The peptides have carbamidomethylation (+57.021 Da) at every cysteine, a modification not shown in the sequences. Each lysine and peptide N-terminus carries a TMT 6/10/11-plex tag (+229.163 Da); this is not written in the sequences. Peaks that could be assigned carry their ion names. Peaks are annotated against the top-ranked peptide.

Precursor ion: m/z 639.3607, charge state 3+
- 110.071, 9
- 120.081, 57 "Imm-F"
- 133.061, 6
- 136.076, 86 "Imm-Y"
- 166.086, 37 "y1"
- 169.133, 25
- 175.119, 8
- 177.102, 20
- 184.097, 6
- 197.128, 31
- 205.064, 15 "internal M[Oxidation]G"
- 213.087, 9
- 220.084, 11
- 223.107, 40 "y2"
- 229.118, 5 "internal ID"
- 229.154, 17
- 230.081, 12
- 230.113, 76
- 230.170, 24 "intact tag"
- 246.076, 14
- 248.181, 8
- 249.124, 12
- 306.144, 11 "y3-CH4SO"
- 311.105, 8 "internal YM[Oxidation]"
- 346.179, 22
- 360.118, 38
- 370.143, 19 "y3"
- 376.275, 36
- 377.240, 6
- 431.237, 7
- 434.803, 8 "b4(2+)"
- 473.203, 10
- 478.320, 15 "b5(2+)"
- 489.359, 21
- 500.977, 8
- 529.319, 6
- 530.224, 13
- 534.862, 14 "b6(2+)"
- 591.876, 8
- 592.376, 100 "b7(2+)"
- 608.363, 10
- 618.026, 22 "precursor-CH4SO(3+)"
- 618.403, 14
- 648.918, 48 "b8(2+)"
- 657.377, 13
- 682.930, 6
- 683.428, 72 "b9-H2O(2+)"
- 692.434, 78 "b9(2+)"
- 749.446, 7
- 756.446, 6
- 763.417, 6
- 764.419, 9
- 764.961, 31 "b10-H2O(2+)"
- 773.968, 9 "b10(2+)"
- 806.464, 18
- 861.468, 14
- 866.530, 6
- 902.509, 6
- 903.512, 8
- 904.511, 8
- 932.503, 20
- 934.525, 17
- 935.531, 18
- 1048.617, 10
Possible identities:
#1 AKPISIDLSYM[Oxidation]GF [75%]
#2 AKPISIDISYM[Oxidation]GF [20%]
The sequence fits with Ile and with Leu.

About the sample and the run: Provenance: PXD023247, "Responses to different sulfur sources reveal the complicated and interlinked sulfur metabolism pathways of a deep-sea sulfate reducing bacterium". Organism(s): Oceanidesulfovibrio marinus. Sample details: run type: fraction series; strain: CS1; material: cells. Enzyme: trypsin. MS/MS on Q Exactive Plus, fragmentation by HCD.